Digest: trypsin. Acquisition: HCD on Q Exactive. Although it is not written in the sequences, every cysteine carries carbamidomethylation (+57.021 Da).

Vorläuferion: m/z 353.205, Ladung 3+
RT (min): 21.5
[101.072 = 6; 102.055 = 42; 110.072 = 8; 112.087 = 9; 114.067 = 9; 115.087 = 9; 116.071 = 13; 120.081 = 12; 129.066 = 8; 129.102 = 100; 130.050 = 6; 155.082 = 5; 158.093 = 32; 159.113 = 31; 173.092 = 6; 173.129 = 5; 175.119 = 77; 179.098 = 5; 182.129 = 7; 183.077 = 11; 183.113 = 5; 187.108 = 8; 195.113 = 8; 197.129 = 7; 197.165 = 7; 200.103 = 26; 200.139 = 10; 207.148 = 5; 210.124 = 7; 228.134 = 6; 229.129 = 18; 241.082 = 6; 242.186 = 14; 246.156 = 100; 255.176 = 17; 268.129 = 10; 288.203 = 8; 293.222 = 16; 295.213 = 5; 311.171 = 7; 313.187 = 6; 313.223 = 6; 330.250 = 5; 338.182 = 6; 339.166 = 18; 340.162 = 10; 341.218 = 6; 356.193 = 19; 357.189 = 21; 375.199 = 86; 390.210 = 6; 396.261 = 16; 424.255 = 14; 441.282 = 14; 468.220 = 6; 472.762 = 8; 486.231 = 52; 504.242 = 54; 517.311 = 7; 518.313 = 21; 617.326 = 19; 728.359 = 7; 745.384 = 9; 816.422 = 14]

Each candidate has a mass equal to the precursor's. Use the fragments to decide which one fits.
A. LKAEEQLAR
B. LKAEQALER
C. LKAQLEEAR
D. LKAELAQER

Best fit: C
Count the b and y ions that match: 7 for A, 6 for B, 11 for C and 6 for D.

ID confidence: 99%
Explained peaks:
Imm-Q	101.072
Imm-E	102.055
Imm-R-NH3	112.087
y1-NH3	158.093
y1	175.119
y3-H2O²⁺	179.098
AQ internal	200.103
KA internal	200.139
y2-NH3	229.129
b2	242.186
y2	246.156
b3-H2O	295.213
AQL internal	313.187
b3	313.223
y3-H2O	357.189
y3	375.199
b4-NH3	424.255
b4	441.282
y8²⁺	472.762
y4-H2O	486.231
y4	504.242
y5	617.326
y6-NH3	728.359
y6	745.384
y7	816.422